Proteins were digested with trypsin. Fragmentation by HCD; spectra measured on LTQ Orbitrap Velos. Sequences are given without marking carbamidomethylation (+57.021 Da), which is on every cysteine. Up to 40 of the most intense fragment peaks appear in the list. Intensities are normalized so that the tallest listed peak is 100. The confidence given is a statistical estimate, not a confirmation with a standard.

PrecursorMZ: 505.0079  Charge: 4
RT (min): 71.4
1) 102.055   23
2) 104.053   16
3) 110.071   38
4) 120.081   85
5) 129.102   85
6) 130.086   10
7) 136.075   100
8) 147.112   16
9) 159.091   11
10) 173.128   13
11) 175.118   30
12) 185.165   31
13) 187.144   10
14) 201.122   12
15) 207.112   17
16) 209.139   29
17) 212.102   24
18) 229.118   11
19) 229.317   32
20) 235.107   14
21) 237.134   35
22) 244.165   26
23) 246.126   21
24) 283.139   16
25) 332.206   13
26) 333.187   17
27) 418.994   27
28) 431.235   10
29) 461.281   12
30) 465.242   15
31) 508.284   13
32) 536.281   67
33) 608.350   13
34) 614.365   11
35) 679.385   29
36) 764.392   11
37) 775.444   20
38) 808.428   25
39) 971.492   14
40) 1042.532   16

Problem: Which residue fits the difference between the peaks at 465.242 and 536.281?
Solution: For a gap of 71.039, the match is alanine (A), with residue mass 71.037.

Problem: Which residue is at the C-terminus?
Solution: R, arginine.

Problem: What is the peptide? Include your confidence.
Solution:
- HVLDALDPNAYEAFKASR - 99%

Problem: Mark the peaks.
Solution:
  175.118 y1
  333.187 y3
  461.281 y4
  608.350 y5
  679.385 y6
  808.428 y7
  971.492 y8
  1042.532 y9
  237.134 b2
  465.242 b4
  536.281 b5
  764.392 b7
  332.206 b3-H2O
  209.139 a2
  508.284 a5
  201.122 int. LD-CO
  207.112 int. AY-CO
  212.102 int. PN
  229.118 int. LD
  235.107 int. AY
  283.139 int. PNA
  102.055 imm E
  110.071 imm H
  120.081 imm F
  136.075 imm Y

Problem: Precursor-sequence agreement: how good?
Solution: The calculated m/z equals 505.0089; accordingly, the error equals -2.0 ppm.

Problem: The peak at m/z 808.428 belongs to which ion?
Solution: m/z 808.428: y7, the last 7 residues (EAFKASR), charge 1+.